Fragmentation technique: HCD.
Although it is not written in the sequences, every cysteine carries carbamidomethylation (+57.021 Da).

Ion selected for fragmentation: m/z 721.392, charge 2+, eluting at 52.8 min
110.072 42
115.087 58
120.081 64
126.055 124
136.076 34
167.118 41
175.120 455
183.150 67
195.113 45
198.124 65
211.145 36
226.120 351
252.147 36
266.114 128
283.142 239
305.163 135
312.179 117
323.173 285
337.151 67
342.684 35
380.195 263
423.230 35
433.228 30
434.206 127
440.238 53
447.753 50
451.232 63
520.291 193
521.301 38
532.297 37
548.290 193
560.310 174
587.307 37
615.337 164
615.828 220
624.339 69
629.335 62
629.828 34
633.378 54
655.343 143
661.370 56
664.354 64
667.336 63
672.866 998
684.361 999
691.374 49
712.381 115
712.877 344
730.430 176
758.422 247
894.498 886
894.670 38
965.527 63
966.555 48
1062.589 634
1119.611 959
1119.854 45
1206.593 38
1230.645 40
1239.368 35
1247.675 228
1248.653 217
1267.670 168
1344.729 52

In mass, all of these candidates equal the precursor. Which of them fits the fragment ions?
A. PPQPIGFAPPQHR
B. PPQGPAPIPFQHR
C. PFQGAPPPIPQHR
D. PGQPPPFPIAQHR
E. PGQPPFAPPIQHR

The answer is B, PPQGPAPIPFQHR. Count the b and y ions that match: 12 for A, 21 for B, 6 for C, 10 for D and 10 for E.

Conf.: 0.99
Explained peaks: y_5 684.361; y_12²⁺ 672.866; y_10 1119.611; y_7 894.498; y_9 1062.589; y_1 175.120; internal PQ 226.120; prec-NH3²⁺ 712.877; b_3 323.173; b_4 380.195; b_8 758.422; internal PQG 283.142; y_11 1247.675; y_11-NH3²⁺ 615.828; b_6 548.290; a_6 520.291; a_8 730.430; y_10²⁺ 560.310; b_12 1267.670; b_3-H2O 305.163; y_2 312.179; prec-H2O²⁺ 712.381; y_11²⁺ 624.339; internal PI-CO 183.150; internal PQ-CO 198.124; imm F 120.081; y_12-NH3²⁺ 664.354; internal PQGPA 451.232; y_8 965.527; y_5-NH3 667.336; y_3 440.238; y_12 1344.729; y_7²⁺ 447.753; b_2 195.113; imm H 110.072; a_2 167.118; y_11-NH3 1230.645; y_4 587.307; internal PI 211.145